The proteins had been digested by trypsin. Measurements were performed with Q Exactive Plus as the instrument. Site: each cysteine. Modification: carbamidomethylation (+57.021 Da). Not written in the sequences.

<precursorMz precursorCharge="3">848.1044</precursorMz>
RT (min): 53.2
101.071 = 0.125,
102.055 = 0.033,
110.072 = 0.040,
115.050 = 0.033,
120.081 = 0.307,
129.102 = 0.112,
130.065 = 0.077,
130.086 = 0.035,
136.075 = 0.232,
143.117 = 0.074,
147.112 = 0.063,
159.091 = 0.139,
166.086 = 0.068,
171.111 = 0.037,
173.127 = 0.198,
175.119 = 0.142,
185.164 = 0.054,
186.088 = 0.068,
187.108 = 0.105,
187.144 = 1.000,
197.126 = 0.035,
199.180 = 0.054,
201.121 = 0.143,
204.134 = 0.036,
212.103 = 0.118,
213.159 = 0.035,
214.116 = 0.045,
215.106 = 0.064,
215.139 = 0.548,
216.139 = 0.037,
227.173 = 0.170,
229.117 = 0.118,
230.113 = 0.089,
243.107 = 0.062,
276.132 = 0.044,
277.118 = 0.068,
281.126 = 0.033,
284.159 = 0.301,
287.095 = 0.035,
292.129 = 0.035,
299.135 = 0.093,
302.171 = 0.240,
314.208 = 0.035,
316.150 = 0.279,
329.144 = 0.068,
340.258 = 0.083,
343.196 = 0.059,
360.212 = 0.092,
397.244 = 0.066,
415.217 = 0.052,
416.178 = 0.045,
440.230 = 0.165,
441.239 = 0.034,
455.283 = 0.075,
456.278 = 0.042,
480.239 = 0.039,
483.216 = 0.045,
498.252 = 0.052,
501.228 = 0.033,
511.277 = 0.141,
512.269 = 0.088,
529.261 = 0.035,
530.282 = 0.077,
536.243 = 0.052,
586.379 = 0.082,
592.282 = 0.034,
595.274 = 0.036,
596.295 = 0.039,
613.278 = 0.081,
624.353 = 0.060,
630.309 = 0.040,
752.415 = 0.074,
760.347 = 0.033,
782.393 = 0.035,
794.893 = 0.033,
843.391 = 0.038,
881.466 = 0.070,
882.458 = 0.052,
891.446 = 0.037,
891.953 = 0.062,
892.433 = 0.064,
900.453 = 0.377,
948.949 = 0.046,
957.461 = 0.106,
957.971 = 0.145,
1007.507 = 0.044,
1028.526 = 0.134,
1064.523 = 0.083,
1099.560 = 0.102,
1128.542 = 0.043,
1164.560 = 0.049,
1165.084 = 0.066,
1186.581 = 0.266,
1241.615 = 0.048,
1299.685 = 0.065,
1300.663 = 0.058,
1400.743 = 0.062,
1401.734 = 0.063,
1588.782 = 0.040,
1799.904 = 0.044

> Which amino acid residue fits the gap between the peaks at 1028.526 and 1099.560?
The difference is 71.034, which corresponds to alanine (A), residue mass 71.037.

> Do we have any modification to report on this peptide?
None to report.

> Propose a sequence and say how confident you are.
{"TLSIDVNPNSTTISAFEQLAHQR": "99%"}

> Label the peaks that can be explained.
- a2, 187.144
- b2, 215.139
- y16++, 900.453
- immonium F, 120.081
- b3-H2O, 284.159
- int SID, 316.150
- y10, 1186.581
- b3, 302.171
- int LS-CO, 173.127
- y3, 440.230
- y17++ isotope, 957.971
- int LS, 201.121
- y1, 175.119
- y4, 511.277
- y8, 1028.526
- immonium Q, 101.071
- int ID, 229.117
- int NP, 212.103
- y17++, 957.461
- y9, 1099.560
- int PNS, 299.135
- b5-H2O, 512.269
- y19++, 1064.523
- b5, 530.282
- y6, 752.415
- y7, 881.466
- int DVN, 329.144
- int FE, 277.118
- b4-H2O, 397.244
- y11, 1299.685
- y12 isotope, 1401.734
- y16-NH3++, 891.953
- y12, 1400.743
- y5, 624.353
- int SIDV, 415.217
- y21++, 1164.560
- y17-NH3++, 948.949
- y16, 1799.904
- y14, 1588.782
- immonium H, 110.072
- y16-H2O++, 891.446
- b2-H2O, 197.126
- int LSI, 314.208
- y7++, 441.239
- int PNS-H2O, 281.126
- immonium E, 102.055
- int PNSTT, 501.228
- y14++, 794.893

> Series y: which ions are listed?
y1, y3, y4, y5, y6, y7, y8, y9, y10, y11, y12, y14, y16, y17, y19 and y21.

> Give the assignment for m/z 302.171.
The signal at m/z 302.171 is annotated b3: the first 3 residues (TLS), charge 1+.

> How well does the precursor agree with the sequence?
The theoretical m/z is 848.1014, which gives an error of +3.6 ppm.